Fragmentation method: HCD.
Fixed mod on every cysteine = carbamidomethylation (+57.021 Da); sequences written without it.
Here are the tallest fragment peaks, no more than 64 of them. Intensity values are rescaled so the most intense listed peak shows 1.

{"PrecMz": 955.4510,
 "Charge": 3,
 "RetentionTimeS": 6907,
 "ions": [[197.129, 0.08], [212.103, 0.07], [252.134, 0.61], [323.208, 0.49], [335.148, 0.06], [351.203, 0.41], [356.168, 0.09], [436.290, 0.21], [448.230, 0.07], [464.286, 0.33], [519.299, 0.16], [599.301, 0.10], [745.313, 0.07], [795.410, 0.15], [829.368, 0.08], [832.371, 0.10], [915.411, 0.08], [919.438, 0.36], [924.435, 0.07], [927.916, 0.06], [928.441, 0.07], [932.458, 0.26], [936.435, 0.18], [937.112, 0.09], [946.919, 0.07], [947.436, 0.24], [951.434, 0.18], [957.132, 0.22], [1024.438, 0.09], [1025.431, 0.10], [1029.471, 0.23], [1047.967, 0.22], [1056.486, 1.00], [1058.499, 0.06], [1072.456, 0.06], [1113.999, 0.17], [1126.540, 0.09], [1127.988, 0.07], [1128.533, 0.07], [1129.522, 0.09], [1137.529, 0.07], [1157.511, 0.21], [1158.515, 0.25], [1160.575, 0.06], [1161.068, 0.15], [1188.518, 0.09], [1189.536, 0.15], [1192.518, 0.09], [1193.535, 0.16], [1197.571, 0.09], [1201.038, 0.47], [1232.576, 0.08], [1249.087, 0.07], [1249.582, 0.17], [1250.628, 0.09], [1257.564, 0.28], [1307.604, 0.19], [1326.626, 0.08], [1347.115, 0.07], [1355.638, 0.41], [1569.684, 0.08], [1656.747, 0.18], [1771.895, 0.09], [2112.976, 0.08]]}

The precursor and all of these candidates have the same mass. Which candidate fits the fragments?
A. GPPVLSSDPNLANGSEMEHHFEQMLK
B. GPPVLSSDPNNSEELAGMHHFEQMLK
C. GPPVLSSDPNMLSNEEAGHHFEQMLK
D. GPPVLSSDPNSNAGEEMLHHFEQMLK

Answer: C (GPPVLSSDPNMLSNEEAGHHFEQMLK). Matches (b and y ions) = 12 for A, 12 for B, 18 for C and 12 for D.

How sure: 0.99
Peak annotations: {"internal-PV": 197.129, "internal-PN": 212.103, "b3": 252.134, "a4": 323.208, "b4": 351.203, "a5": 436.290, "b5": 464.286, "y4": 519.299, "y10++": 599.301, "y6": 795.410, "y7": 932.458, "b10-NH3": 947.436, "y18-NH3++": 1047.967, "y18++": 1056.486, "y19++": 1113.999, "y9": 1126.540, "y20++": 1157.511, "y21-NH3++": 1192.518, "y10": 1197.571, "y21++": 1201.038, "y22++": 1257.564, "y11": 1326.626, "y24-NH3++": 1347.115, "y24++": 1355.638, "y13": 1569.684, "y14": 1656.747}